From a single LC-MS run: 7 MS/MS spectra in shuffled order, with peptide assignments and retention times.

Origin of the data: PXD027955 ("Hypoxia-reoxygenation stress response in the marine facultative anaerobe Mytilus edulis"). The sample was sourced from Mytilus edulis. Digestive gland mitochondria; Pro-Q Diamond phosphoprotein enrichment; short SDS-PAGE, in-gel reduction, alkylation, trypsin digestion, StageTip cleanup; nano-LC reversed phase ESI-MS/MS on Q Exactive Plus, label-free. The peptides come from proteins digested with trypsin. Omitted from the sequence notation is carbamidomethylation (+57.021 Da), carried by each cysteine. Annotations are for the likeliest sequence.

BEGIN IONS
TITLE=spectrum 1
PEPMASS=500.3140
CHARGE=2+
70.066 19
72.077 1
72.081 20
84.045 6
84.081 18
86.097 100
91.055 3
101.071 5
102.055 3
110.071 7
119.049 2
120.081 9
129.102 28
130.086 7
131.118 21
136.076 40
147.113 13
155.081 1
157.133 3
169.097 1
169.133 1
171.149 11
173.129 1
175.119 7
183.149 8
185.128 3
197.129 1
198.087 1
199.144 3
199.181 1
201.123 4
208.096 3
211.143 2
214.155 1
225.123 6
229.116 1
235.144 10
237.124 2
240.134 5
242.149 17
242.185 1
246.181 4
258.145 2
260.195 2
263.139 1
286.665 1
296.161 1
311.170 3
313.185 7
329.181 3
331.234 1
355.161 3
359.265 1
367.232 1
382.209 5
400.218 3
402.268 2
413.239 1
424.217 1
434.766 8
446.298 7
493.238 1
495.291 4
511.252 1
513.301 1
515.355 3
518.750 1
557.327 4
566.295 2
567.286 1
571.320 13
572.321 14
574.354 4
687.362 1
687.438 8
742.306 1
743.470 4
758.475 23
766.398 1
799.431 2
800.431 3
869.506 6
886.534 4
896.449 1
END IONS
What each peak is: 147.113 y1 +K, 246.181 y2 +V, 359.265 y3 +L, 446.298 y4 +S, 574.354 y5 +Q, 687.438 y6 +L, 758.475 y7 +A, 886.534 y8 +Q, 242.149 b2 +IQ, 313.185 b3 +A, 129.102 y1-H2O, 130.086 y1-NH3, 557.327 y5-NH3, 869.506 y8-NH3, 434.766 y8-H2O(2+), 225.123 b2-NH3, 296.161 b3-NH3, 214.155 a2, 157.133 int AL-CO, 173.129 int SL-CO, 185.128 int AL, 201.123 int SL, 311.170 int LQS-H2O, 329.181 int LQS, 400.218 int ALQS, 72.081 imm. V, 84.045 imm. Q-NH3, 84.081 imm. K-NH3, 86.097 imm. L/I, 101.071 imm. Q
Candidates, best first:
- IQALQSLVK 99%
RT (min): 67.3

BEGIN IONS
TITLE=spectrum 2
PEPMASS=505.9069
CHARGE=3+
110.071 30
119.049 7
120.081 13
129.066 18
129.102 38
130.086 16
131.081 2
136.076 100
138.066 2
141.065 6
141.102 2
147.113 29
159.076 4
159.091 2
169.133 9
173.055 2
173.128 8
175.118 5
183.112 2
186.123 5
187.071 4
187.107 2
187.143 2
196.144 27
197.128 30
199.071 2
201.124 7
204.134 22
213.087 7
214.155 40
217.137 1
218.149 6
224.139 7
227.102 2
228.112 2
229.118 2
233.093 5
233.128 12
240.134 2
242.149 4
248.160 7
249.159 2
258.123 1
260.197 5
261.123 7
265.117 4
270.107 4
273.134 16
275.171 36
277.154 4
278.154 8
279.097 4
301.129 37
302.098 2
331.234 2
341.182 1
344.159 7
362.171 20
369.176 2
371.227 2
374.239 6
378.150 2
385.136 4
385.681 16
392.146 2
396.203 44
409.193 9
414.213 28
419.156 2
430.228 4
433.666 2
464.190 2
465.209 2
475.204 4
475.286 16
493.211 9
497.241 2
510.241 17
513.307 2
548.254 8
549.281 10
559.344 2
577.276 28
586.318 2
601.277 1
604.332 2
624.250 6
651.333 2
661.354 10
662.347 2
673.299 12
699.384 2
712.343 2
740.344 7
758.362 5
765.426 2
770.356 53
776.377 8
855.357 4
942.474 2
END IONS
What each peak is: 147.113 y1 +K, 204.134 y2 +G, 275.171 y3 +A, 374.239 y4 +V, 475.286 y5 +T, 604.332 y6 +E, 661.354 y7 +G, 776.377 y8 +D, 301.129 b2 +HY, 414.213 b3 +L, 577.276 b4 +Y, 740.344 b5 +Y, 129.102 y1-H2O, 130.086 y1-NH3, 186.123 y2-H2O, 187.107 y2-NH3, 586.318 y6-H2O, 758.362 y8-H2O, 396.203 b3-H2O, 273.134 a2, 549.281 a4, 712.343 a5, 129.066 int AG, 159.076 int GE-CO, 173.055 int DG, 173.128 int TV-CO, 183.112 int TV-H2O, 187.071 int GE, 201.124 int TV, 249.159 int YL-CO, 277.154 int YL, 279.097 int YD, 302.098 int DGE, 110.071 imm. H, 136.076 imm. Y
Candidates, best first:
- HYLYYDGETVAGK 99%
RT (min): 63.9

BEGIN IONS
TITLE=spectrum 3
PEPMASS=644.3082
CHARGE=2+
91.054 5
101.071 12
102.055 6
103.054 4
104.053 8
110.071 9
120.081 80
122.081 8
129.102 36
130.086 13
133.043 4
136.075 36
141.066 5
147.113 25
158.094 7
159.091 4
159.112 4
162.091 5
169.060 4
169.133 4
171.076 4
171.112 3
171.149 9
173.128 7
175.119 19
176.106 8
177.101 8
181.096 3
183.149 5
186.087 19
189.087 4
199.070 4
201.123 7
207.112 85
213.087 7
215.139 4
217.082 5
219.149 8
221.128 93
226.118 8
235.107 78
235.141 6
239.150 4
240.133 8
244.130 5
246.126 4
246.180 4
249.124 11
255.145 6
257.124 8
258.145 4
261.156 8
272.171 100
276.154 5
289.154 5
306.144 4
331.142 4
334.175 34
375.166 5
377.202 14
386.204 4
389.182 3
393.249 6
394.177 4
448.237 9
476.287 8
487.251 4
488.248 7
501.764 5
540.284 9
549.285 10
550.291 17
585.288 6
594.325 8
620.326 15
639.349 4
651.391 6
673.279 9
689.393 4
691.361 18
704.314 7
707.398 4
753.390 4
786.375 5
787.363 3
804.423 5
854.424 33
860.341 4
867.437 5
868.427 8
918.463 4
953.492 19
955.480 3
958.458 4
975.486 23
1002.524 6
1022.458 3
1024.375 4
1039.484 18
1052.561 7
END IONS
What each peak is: 147.113 y1 +K, 246.180 y2 +V, 393.249 y3 +F, 540.284 y4 +M(ox), 639.349 y5 +V, 753.390 y6 +N, 377.202 y6(2+), 868.427 y7 +D, 1039.484 y9 +GN, 249.124 b2 +TF, 306.144 b3 +G, 129.102 y1-H2O, 130.086 y1-NH3, 476.287 y4-CH4SO, 689.393 y6-CH4SO, 804.423 y7-CH4SO, 918.463 y8-CH4SO, 975.486 y9-CH4SO, 1022.458 y9-NH3, 221.128 a2, 394.177 int VM(ox)F, 104.053 imm. M, 120.081 imm. F
Candidates, best first:
- TFGNDNVM(ox)FVK 99%
RT (min): 69.3

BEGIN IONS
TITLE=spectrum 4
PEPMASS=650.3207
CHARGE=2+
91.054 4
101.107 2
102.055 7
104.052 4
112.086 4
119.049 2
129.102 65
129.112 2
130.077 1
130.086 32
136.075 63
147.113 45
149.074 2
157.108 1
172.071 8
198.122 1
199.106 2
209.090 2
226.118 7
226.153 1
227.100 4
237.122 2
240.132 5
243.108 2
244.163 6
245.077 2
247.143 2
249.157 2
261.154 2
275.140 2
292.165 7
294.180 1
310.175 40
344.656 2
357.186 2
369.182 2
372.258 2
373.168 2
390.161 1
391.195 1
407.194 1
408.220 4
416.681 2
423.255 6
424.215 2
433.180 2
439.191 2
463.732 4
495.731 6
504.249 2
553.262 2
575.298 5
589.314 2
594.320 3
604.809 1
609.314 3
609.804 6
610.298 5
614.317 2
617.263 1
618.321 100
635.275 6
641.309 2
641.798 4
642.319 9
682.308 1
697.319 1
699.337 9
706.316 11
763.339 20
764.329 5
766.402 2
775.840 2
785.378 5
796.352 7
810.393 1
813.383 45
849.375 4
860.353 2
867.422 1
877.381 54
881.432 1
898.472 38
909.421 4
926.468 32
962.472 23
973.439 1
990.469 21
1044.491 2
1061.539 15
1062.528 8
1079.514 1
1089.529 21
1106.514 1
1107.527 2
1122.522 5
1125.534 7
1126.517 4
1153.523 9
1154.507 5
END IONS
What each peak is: 147.113 y1 +K, 310.175 y2 +Y, 423.255 y3 +L, 594.320 y5 +GN, 766.402 y7 +TA, 433.180 b3 +RM(ox)E, 635.275 b5 +TT, 706.316 b6 +A, 763.339 b7 +G, 877.381 b8 +N, 439.191 b8(2+), 990.469 b9 +L, 495.731 b9(2+), 1153.523 b10 +Y, 129.102 y1-H2O, 130.086 y1-NH3, 292.165 y2-H2O, 1125.534 y10-H2O, 1126.517 y10-NH3, 617.263 b5-H2O, 642.319 b6-CH4SO, 344.656 b6-H2O(2+), 699.337 b7-CH4SO, 373.168 b7-H2O(2+), 813.383 b8-CH4SO, 860.353 b8-NH3, 926.468 b9-CH4SO, 973.439 b9-NH3, 1089.529 b10-CH4SO, 129.112 a1, 962.472 a9, 618.321 precursor-CH4SO(2+), 641.309 precursor-H2O(2+), 641.798 precursor-NH3(2+), 243.108 int AGN, 391.195 int NLY, 101.107 imm. K, 102.055 imm. E, 104.052 imm. M, 112.086 imm. R-NH3, 136.075 imm. Y
Candidates, best first:
- RM(ox)ETTAGNLYK 99%
RT (min): 20.9

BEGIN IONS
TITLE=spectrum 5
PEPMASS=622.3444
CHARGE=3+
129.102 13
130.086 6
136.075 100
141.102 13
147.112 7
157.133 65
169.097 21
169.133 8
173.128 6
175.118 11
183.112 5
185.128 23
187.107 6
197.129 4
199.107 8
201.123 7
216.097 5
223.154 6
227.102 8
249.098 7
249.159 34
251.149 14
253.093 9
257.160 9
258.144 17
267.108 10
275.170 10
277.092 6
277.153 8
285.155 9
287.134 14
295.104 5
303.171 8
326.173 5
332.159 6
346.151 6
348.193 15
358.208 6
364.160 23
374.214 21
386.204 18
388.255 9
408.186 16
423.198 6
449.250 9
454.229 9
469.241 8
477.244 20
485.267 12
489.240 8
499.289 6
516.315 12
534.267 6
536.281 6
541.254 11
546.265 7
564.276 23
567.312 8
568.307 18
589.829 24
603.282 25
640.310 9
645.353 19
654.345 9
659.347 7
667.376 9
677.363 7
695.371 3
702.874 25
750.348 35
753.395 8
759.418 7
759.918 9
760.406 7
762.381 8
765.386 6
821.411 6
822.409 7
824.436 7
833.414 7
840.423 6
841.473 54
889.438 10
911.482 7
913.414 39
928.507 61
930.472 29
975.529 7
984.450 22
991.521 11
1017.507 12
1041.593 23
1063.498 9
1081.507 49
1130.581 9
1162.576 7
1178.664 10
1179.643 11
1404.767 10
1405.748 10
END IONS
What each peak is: 147.112 y1 +K, 275.170 y2 +Q, 388.255 y3 +L, 516.315 y4 +Q, 645.353 y5 +E, 841.473 y7 +PV, 928.507 y8 +S, 1041.593 y9 +L, 1178.664 y10 +H, 589.829 y10(2+), 654.345 y11(2+) +E, 1404.767 y12 +P, 702.874 y12(2+), 759.418 y13(2+) +L, 185.128 b2 +AL, 348.193 b3 +Y, 824.436 b7, 129.102 y1-H2O, 130.086 y1-NH3, 257.160 y2-H2O, 258.144 y2-NH3, 499.289 y4-NH3, 911.482 y8-NH3, 157.133 a2, 326.173 int PVE, 346.151 int PEH-H2O, 364.160 int PEH, 454.229 int PVEQ, 477.244 int LPEH, 564.276 int PEHLS, 567.312 int PVEQL, 695.371 int PVEQLQ, 136.075 imm. Y, 759.918 y13(2+) iso1
Candidates, best first:
- ALYLPEHLSPVEQLQK 99%
Probable co-eluting peptide: VTNAVVTVPAYFNDAQR (3+), giving 175.118 y1, 201.123 b2, 374.214 y3, 386.204 b4, 489.240 y4, 603.282 y5, 750.348 y6, 913.414 y7, 984.450 y8, 1081.507 y9
RT (min): 92.1

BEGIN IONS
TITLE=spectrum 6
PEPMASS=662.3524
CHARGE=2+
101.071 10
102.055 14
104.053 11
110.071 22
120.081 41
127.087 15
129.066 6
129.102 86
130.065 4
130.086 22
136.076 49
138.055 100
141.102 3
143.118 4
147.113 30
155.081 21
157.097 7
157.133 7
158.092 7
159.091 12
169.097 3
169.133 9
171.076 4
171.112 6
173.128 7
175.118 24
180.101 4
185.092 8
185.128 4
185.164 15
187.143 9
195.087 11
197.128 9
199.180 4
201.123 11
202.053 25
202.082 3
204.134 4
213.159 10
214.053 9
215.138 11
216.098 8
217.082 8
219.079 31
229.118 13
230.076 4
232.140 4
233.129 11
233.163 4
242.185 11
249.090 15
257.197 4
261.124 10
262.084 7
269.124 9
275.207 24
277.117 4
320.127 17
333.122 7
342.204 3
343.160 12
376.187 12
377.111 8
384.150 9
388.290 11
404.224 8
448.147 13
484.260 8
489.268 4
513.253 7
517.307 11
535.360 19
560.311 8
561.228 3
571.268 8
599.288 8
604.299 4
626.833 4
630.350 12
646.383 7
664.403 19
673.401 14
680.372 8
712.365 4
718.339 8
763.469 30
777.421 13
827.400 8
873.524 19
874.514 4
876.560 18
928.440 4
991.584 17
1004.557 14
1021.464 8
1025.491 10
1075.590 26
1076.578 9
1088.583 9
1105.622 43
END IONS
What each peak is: 147.113 y1 +K, 275.207 y2 +K, 388.290 y3 +L, 535.360 y4 +F, 664.403 y5 +E, 763.469 y6 +V, 876.560 y7 +L, 991.584 y8 +D, 1105.622 y9 +N, 626.833 y10(2+) +M(ox), 219.079 b2 +AM(ox), 333.122 b3 +N, 448.147 b4 +D, 561.228 b5 +L, 129.102 y1-H2O, 130.086 y1-NH3, 257.197 y2-H2O, 155.081 b2-CH4SO, 269.124 b3-CH4SO, 384.150 b4-CH4SO, 630.350 precursor-CH4SO(2+), 342.204 int LVE, 343.160 int NDL, 376.187 int VEF, 377.111 int M(ox)ND, 489.268 int LVEF, 102.055 imm. E, 104.053 imm. M, 120.081 imm. F
Candidates, best first:
- AM(ox)NDLVEFLKK 99%
RT (min): 82.1

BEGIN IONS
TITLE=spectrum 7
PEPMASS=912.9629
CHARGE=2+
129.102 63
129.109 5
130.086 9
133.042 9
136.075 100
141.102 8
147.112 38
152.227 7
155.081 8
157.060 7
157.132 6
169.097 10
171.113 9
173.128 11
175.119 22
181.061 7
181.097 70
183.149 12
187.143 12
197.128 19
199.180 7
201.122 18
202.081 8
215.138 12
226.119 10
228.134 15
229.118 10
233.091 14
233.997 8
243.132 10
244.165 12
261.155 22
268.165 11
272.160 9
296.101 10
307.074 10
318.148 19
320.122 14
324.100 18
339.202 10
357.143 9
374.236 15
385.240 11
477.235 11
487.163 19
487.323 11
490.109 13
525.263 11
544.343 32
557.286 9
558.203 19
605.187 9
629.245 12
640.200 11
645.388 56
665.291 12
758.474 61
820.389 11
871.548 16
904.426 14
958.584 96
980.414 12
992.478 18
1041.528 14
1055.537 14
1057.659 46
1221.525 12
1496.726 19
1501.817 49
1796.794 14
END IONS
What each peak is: 147.112 y1 +K, 261.155 y2 +N, 374.236 y3 +L, 487.323 y4 +L, 544.343 y5 +G, 645.388 y6 +T, 758.474 y7 +L, 871.548 y8 +I, 958.584 y9 +S, 1057.659 y10 +V, 1501.817 y14, 324.100 b2 +YC, 640.200 b5 +SND, 129.102 y1-H2O, 130.086 y1-NH3, 296.101 a2, 171.113 int GL, 173.128 int SI-CO, 187.143 int LT-CO, 197.128 int LT-H2O, 201.122 int SI, 202.081 int SN, 215.138 int LT, 228.134 int QV, 272.160 int LTG, 385.240 int ILTG, 133.042 imm. C(cam), 136.075 imm. Y
Candidates, best first:
- YCSNDQVSILTGLLNK 99%
RT (min): 120.7